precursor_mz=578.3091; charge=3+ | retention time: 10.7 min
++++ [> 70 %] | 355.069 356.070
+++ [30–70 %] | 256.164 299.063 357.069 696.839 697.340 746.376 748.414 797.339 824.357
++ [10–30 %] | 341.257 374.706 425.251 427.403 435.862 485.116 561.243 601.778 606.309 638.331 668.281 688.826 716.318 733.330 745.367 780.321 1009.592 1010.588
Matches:
1) LKVYAGDTHPHAAQKP | 90%
Molecular formula: C78H121N23O22
Matched intensity: 28%
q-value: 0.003
Species: Myxococcus xanthus
Neutral mass: 1731.905 Da
Peak identities: {"341.257": "b3", "374.706": "y7 2+", "425.251": "y4-H2O", "606.309": "y12-H2O 2+", "696.839": "y13 2+", "697.340": "y13 2+ M+1", "746.376": "y14 2+", "748.414": "y7"}

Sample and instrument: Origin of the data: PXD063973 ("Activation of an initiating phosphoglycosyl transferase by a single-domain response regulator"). The sample under study is from Myxococcus xanthus DK 1622. The protein sample was treated with trypsin for digestion. Mass spectrometer Orbitrap Exploris 480, fragmentation HCD.